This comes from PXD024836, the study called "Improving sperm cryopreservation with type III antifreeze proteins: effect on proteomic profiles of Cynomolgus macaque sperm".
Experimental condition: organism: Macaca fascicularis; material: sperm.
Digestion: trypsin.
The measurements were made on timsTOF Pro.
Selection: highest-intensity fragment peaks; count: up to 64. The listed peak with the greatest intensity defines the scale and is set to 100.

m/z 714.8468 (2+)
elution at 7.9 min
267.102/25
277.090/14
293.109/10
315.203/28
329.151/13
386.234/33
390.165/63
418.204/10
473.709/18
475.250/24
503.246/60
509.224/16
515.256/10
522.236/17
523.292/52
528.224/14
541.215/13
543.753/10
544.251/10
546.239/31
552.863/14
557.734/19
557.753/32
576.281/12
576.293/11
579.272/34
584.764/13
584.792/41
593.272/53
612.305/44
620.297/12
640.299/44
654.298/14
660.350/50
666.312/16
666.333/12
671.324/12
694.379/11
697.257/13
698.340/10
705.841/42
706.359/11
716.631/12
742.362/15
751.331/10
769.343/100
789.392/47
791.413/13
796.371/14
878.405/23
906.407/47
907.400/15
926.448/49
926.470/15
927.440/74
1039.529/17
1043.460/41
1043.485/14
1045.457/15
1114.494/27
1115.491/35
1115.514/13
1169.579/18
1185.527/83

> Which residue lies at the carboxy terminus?
Lysine (K)

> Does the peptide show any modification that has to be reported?
The answer is no.

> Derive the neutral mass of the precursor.
First m/z − 1.00728, then × 2: 1427.679 Da.

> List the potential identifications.
PYELHEHHAAPK
Est. probability: 99%

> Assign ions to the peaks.
769.343: b6; 1185.527: b10; 390.165: b3; 503.246: b4; 593.272: b10(2+); 523.292: y5; 660.350: y6; 906.407: b7; 789.392: y7; 612.305: a5; 640.299: b5; 705.841: p-H2O(2+); 1043.460: b8; 584.792: y10(2+); 1115.491: b9 M+1; 386.234: y4; 557.753: b9(2+); 315.203: y3; 1114.494: b9; 475.250: a4; 878.405: a7; 1039.529: y9; 522.236: b8(2+); 926.470: y8; 576.281: y10-NH3(2+); 666.333: y11(2+); 293.109: YE internal; 751.331: b6-H2O

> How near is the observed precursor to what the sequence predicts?
Calc. m/z 714.8546, error -10.9 ppm.

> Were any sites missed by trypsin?
There are none.

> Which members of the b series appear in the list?
b3, b4, b5, b6, b7, b8, b9 and b10.